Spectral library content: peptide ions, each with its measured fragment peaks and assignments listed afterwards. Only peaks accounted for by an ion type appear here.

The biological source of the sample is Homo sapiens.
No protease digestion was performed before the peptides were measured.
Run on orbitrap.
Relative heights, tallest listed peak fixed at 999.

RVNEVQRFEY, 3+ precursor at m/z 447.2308
(101.070,43) "immonium Q";
(102.055,172) "immonium E";
(112.087,61) "immonium R-NH3";
(120.081,104) "b2-NH3(2+)";
(136.076,535) "immonium Y";
(182.082,330) "y1";
(256.177,77) "b2";
(277.117,33) "internal FE";
(285.167,43) "internal QR";
(293.113,45) "y2-H2O";
(370.220,273) "b3";
(471.269,344) "a4";
(482.235,35) "b4-NH3";
(499.262,999) "b4";
(561.279,82) "internal QRFE";
(614.291,104) "y4";
(724.343,110) "y5-H2O";
(725.329,161) "y5-NH3";
(742.353,701) "y5";
(841.423,49) "y6";
(865.465,47) "b7-NH3";
(882.491,134) "b7";
(1130.607,340) "a9";
(1141.575,46) "b9-NH3";
(1158.599,267) "b9"
Estimated confidence: 99%

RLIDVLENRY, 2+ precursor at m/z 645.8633
(102.055,19) "immonium E";
(112.087,17) "immonium R-NH3";
(136.076,131) "immonium Y";
(182.082,100) "y1";
(452.227,91) "y3";
(481.277,30) "b4-NH3";
(498.302,178) "b4";
(597.371,47) "b5";
(710.457,18) "b6";
(793.417,138) "y6";
(811.508,12) "a7";
(839.502,68) "b7";
(908.444,11) "y7";
(1021.524,12) "y8";
(1109.638,22) "b9";
(1134.616,13) "y9";
(1290.718,999) "precursor"
Estimated confidence: 99%

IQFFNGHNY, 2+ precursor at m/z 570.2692
(84.045,45) "immonium Q-NH3";
(86.097,999) "immonium L/I";
(87.056,12) "immonium N";
(101.071,27) "immonium Q";
(110.072,89) "immonium H";
(120.081,166) "immonium F";
(136.076,126) "immonium Y";
(182.082,109) "y1";
(195.089,25) "internal GH";
(214.156,15) "a2";
(225.124,66) "b2-NH3";
(242.150,177) "b2";
(252.111,21) "internal HN";
(276.135,13) "internal QF";
(296.126,14) "y2";
(309.130,29) "internal NGH";
(423.174,17) "internal NGHN";
(433.182,55) "y3";
(456.202,20) "internal FNGH";
(490.205,36) "y4";
(604.252,46) "y5";
(734.296,27) "y6-NH3";
(751.318,51) "y6";
(881.358,32) "y7-NH3";
(898.388,73) "y7";
(1009.427,30) "y8-NH3"
Estimated confidence: 99%

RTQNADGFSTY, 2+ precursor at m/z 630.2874
(112.087,20) "immonium R-NH3";
(120.081,866) "immonium F";
(136.076,542) "immonium Y";
(161.092,116) "internal ST-CO";
(171.077,206) "internal ST-H2O";
(182.082,976) "y1";
(189.087,248) "internal ST";
(265.118,87) "y2-H2O";
(283.129,542) "y2";
(286.154,28) "b5(2+)";
(352.152,54) "y3-H2O";
(370.159,31) "y3";
(386.216,116) "b3";
(500.260,119) "b4";
(543.304,65) "a5";
(571.295,145) "b5";
(669.296,32) "b6-NH3";
(686.325,722) "b6";
(743.344,999) "b7";
(862.422,700) "a8";
(890.415,981) "b8";
(959.435,631) "b9-H2O";
(977.441,470) "b9";
(1050.506,53) "a10";
(1060.481,120) "b10-H2O";
(1078.494,182) "b10";
(1259.570,276) "precursor"
Estimated confidence: 99%

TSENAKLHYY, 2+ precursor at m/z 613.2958
(86.097,83) "immonium L/I";
(102.055,233) "immonium E";
(110.071,170) "immonium H";
(136.075,999) "immonium Y";
(161.092,337) "a2";
(171.076,139) "b2-H2O";
(182.082,215) "y1";
(189.087,301) "b2";
(199.071,33) "internal SE-H2O";
(217.082,44) "internal SE";
(251.150,103) "internal LH";
(300.119,192) "b3-H2O";
(345.143,302) "y2";
(379.245,33) "internal KLH";
(432.224,29) "b8-H2O(2+)";
(441.223,60) "b8(2+)";
(450.281,35) "internal AKLH";
(482.201,202) "y3";
(503.204,37) "b5";
(522.761,41) "b9(2+)";
(595.280,37) "y4";
(723.383,101) "y5";
(726.373,80) "b7-H2O";
(744.388,58) "b7";
(794.416,79) "y6";
(853.449,107) "a8";
(863.426,38) "b8-H2O";
(881.443,170) "b8";
(908.455,208) "y7";
(1037.502,69) "y8";
(1124.530,164) "y9";
(1225.574,508) "precursor"
Estimated confidence: 99%

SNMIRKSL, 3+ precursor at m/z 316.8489
(84.082,106) "immonium K-NH3";
(86.097,999) "immonium L/I";
(87.056,86) "immonium N";
(104.054,265) "immonium M";
(132.102,156) "y1";
(185.057,54) "b2-NH3";
(201.124,51) "y2-H2O";
(202.083,117) "b2";
(218.096,65) "internal NM-CO";
(246.090,24) "internal NM";
(285.204,34) "internal RK";
(308.713,19) "y5(2+)";
(347.228,18) "y3";
(374.230,62) "y6(2+)";
(398.287,20) "internal IRK";
(486.310,19) "y4-NH3";
(503.331,184) "y4";
(515.279,18) "internal NMIR";
(529.326,23) "internal MIRK";
(599.388,15) "y5-NH3";
(616.419,229) "y5";
(747.456,62) "y6";
(844.472,102) "y7-NH3";
(948.530,303) "precursor"
Estimated confidence: 99%